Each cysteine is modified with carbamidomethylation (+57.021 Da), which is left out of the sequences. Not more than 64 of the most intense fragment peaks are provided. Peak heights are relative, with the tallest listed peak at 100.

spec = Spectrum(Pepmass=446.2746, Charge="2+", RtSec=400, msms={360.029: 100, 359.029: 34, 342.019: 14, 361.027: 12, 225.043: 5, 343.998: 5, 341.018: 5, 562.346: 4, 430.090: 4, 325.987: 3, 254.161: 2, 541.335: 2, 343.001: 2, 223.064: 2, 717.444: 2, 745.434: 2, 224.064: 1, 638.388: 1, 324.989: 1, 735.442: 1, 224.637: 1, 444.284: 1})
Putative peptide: RPPPPK[Lactyl]K (confidence 0.40)
Observed mass: 890.535 Da
Fragment ions: 224.637 -> b4(2+), 254.161 -> b2, 444.284 -> y3, 541.335 -> y4, 638.388 -> y5, 717.444 -> a6, 735.442 -> y6, 745.434 -> b6

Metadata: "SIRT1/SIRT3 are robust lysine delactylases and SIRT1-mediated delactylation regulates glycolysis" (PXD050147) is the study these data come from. The specimen is from Homo sapiens. HepG2 cell lysates were digested in solution with trypsin. Peptides were enriched with pan anti-Kla or pan anti-Kac antibody beads in NETN buffer, eluted with 0.1% TFA, and analysed label-free on a Q Exactive HF. Sample conditions: strain: HepG2; material: cells; health: hepatoblastoma; genotype: SIRT1 knockout; extract: lysine lactylation peptide enrichment (pan anti-Kla). Enzymatic digestion was performed using trypsin. Acquisition details: instrument Q Exactive HF, fragmentation HCD.